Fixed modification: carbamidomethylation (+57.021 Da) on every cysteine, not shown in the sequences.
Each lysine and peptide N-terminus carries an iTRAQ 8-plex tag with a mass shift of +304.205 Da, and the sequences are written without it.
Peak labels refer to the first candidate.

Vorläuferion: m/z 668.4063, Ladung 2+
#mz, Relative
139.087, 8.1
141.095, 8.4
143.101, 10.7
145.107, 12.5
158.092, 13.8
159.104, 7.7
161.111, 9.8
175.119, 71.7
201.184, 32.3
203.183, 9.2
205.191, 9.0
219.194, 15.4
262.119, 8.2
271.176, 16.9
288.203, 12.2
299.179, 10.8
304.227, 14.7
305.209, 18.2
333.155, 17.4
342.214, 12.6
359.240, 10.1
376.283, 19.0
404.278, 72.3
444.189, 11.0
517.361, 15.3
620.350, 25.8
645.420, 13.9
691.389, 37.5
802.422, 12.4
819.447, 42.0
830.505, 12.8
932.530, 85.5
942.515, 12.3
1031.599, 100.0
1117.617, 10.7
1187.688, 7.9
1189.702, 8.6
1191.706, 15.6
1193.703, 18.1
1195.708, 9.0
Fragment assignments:
mz,ion
175.119,y1 +R
288.203,y2 +L
359.240,y3 +A
620.350,y6 +GGF
691.389,y7 +A
819.447,y8 +Q
932.530,y9 +L
404.278,b1 +V
517.361,b2 +L
645.420,b3 +Q
830.505,b6 +AGG
158.092,y1-NH3
271.176,y2-NH3
342.214,y3-NH3
802.422,y8-NH3
376.283,a1
262.119,int GGF
333.155,int AGGF
Match: VLQAGGFALR - 99%
PTMs: only the fixed ones; Formula: C54[13C]7H102N17[15N]O15; Calculated monoisotopic mass: 1334.7977 Da; Bonds covered: 8 of 9; Organism: Phaeodactylum tricornutum; Precursor neutral mass: 1334.798 Da; Order not fixed by the main ion series: none

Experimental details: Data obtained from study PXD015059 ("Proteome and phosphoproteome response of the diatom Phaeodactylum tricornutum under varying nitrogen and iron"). Sample from Phaeodactylum tricornutum. Recorded for this sample: material: cells. The protease used was trypsin. MS/MS acquired on LTQ Orbitrap Velos.